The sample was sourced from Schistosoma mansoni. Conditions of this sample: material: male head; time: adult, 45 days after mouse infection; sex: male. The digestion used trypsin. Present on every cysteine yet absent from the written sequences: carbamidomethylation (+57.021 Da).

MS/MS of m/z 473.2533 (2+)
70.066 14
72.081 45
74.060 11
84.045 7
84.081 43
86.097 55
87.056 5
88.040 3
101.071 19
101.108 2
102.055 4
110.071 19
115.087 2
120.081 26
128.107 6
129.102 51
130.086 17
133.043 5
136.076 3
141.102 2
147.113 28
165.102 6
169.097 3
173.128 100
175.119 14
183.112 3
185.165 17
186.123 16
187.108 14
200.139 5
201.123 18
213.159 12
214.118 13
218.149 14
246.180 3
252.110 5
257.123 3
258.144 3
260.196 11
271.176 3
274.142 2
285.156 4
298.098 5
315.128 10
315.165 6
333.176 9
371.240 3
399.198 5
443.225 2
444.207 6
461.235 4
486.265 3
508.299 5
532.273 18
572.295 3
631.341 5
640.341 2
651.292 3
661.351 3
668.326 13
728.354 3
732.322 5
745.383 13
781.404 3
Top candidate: TVNVAQDAK (almost certain)
Calculated mass: 944.4927 Da; Explained intensity: 59%; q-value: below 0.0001
Fragment matches:
  72.081 V immonium
  74.060 a1
  84.045 Q-NH3 immonium
  84.081 K-NH3 immonium
  87.056 N immonium
  88.040 D immonium
  101.071 Q immonium
  101.108 K immonium
  129.102 y1-H2O
  130.086 y1-NH3
  147.113 y1
  173.128 a2
  183.112 b2-H2O
  200.139 y2-H2O
  201.123 b2
  218.149 y2
  285.156 int NVA
  315.128 int AQD
  315.165 b3
  333.176 y3
  443.225 y4-H2O
  444.207 y4-NH3
  461.235 y4
  532.273 y5
  631.341 y6
  728.354 b7
  745.383 y7